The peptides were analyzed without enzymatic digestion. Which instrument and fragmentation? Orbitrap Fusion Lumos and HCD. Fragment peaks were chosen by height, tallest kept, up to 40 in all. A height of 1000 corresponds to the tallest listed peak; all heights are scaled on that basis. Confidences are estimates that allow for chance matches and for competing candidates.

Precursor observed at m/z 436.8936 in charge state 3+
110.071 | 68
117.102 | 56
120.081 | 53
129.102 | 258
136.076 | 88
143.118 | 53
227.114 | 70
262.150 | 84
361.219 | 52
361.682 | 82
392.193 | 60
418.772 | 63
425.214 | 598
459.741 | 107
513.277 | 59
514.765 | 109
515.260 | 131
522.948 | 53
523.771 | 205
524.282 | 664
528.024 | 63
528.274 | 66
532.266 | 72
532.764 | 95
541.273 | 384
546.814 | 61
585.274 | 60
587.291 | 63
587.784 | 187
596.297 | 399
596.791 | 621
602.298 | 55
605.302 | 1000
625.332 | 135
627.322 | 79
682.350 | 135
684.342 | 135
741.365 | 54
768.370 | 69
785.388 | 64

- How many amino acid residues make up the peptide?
  Number of residues: 11.

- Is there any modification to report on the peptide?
  Nope.

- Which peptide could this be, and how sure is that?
  VQRENGTVSRY - 99%

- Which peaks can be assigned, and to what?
  y3 = 425.214, y4 = 524.282, y5 = 625.332, y6 = 682.350, y9++ = 541.273, y10++ = 605.302, b4 = 513.277, b5 = 627.322, b6 = 684.342, b7 = 785.388, y9-H2O++ = 532.266, y9-NH3++ = 532.764, y10-H2O++ = 596.297, y10-NH3++ = 596.791, b7-NH3 = 768.370, immonium Y = 136.076

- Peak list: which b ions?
  b4, b5, b6 and b7.